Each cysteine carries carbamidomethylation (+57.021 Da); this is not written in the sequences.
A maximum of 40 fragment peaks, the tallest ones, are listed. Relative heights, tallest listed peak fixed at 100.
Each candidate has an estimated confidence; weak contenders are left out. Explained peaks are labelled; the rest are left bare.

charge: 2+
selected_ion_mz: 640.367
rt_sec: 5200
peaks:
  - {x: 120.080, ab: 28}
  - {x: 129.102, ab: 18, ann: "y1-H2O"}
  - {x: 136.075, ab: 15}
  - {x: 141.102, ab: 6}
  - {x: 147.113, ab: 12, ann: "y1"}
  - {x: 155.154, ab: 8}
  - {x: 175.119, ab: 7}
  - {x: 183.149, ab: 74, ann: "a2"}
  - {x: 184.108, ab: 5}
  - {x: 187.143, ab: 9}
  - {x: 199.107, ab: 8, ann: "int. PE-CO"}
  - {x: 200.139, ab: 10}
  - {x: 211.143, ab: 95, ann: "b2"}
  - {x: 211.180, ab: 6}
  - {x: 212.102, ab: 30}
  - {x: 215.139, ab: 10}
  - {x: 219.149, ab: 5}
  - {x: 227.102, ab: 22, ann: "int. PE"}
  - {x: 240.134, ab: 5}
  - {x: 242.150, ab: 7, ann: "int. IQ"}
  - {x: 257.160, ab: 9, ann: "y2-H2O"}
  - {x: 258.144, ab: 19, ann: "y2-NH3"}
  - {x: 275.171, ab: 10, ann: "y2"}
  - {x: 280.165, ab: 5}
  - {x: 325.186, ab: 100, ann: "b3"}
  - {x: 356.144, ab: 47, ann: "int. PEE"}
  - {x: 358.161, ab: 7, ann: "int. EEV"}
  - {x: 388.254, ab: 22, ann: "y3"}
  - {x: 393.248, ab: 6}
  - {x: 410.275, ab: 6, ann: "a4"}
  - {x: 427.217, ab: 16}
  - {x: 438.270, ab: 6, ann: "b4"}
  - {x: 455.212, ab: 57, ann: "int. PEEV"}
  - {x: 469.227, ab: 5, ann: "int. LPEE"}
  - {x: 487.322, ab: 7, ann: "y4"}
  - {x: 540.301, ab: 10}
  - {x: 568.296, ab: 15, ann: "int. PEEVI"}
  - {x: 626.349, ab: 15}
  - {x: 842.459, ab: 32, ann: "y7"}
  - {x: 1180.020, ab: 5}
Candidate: [+26.0157]-LANLPEEVIQK, fairly confident
PTMs: an acetaldehyde adduct on the N-terminus
Explained intensity: 74%
Bond coverage: 7 of 10
Protein: DNA mismatch repair protein Msh6 (MSH6, P52701)
Precursor neutral mass: 1278.719 Da
Residues whose order the peaks leave open: L1-A2, P5-E7

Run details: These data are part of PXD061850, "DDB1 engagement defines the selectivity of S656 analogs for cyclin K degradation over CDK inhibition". Sample source (organism): Homo sapiens. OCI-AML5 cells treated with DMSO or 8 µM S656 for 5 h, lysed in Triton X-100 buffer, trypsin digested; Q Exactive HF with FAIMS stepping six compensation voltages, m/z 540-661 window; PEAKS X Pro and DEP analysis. Recorded for this sample: strain: OCI-AML5; material: cells. The digesting enzyme was trypsin. Acquisition details: instrument Q Exactive HF, fragmentation HCD.